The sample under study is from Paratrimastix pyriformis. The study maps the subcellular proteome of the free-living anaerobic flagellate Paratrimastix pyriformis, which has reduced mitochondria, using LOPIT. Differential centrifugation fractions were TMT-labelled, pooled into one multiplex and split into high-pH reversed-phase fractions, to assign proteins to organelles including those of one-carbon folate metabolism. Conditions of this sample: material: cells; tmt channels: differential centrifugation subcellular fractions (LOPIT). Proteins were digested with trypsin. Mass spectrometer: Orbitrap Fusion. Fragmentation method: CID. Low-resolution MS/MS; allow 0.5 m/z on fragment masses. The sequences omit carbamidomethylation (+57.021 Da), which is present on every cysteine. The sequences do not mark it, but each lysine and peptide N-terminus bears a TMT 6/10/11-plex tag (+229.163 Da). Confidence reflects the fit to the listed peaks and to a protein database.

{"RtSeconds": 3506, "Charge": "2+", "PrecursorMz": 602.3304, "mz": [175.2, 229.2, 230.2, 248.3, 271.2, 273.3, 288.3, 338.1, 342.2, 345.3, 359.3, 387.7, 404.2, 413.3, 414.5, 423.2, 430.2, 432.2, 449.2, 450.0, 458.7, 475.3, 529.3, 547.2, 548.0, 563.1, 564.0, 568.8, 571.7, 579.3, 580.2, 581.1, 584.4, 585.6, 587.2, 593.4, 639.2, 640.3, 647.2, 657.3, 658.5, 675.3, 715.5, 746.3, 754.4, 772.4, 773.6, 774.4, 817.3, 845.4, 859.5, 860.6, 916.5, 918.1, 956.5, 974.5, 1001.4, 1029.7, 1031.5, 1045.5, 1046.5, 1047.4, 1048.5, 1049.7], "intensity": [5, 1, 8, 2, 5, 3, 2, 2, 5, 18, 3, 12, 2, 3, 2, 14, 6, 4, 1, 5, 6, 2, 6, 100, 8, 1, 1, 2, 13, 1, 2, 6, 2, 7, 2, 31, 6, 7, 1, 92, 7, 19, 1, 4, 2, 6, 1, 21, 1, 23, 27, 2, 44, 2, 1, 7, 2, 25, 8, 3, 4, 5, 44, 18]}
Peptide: DSDQVAALR
Certainty: near certain, 99%
Mods: only the fixed ones
Theoretical neutral mass: 1202.6458 Da
Protein: Highly reducing polyketide synthase sdnO (PAPYR_8743, A0ABQ8UFG9)
Taxon: Paratrimastix pyriformis
Precursor neutral mass: 1202.646 Da
Explained peaks: y1 175.2; y2-NH3 271.2; y3-NH3 342.2; b1 345.3; y3 359.3; a2 404.2; y4-NH3 413.3; b2 432.2; b3 547.2; b3 13C 548.0; precursor-H2O++ 593.4; y6-NH3 640.3; y6 657.3; y6 13C 658.5; b4 675.3; y7-H2O 754.4; y7 772.4; b5 774.4; b6 845.4; y8 859.5; y8 13C 860.6; b7 916.5; b8 1029.7